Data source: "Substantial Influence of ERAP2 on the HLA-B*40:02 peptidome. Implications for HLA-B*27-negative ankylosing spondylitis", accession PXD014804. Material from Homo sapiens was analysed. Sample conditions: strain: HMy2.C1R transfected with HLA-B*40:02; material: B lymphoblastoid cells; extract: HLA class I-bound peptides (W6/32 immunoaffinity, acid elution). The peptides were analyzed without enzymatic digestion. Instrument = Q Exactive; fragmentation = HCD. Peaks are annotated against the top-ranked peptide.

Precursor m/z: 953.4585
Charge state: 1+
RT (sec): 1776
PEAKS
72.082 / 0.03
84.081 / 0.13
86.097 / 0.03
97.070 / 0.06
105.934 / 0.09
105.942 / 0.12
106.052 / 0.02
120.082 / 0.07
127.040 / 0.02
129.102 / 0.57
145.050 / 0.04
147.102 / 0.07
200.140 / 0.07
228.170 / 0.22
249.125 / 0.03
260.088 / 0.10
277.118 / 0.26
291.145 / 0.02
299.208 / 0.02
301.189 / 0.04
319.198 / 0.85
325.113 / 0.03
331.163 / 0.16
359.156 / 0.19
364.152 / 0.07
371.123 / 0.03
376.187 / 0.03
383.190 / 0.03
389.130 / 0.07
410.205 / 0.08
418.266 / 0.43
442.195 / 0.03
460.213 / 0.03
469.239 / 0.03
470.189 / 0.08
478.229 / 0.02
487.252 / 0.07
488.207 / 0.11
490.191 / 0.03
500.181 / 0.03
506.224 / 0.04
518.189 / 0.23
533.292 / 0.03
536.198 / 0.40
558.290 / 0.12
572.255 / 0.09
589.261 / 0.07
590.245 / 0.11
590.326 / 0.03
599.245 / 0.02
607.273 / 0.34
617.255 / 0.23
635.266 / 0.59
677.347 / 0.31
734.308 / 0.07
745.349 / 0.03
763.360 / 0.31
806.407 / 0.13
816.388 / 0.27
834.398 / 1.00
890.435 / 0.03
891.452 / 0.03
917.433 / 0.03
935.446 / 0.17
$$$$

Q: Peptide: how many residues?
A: Residue count: 9.

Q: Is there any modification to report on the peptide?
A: The answer is no.

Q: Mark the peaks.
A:
| m/z | ion |
|---|---|
| 319.198 | y_3 |
| 418.266 | y_4 |
| 533.292 | y_5 |
| 677.347 | y_7 |
| 277.118 | b_2 |
| 364.152 | b_3 |
| 536.198 | b_5 |
| 635.266 | b_6 |
| 763.360 | b_7 |
| 834.398 | b_8 |
| 301.189 | y_3-18 |
| 518.189 | b_5-18 |
| 617.255 | b_6-18 |
| 745.349 | b_7-18 |
| 816.388 | b_8-18 |
| 249.125 | a_2 |
| 607.273 | a_6 |
| 806.407 | a_8 |
| 935.446 | precursor-18 |
| 200.140 | int KA |
| 228.170 | int VK |
| 260.088 | int SGD |
| 299.208 | int VKA |
| 359.156 | int SGDV |
| 389.130 | int ESGD |
| 72.082 | immonium V |
| 84.081 | immonium K-17 |
| 120.082 | immonium F |

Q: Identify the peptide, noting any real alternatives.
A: FESGDVKAT (firm)

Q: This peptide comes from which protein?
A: COMM domain-containing protein 4 (COMMD4, Q9H0A8), residues 60 to 68.

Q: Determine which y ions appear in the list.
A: y3, y4, y5 and y7.

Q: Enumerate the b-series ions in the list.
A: b2, b3, b5, b6, b7 and b8.

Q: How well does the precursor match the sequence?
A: Compared with the calculated m/z (953.4575), the error amounts to +1.1 ppm.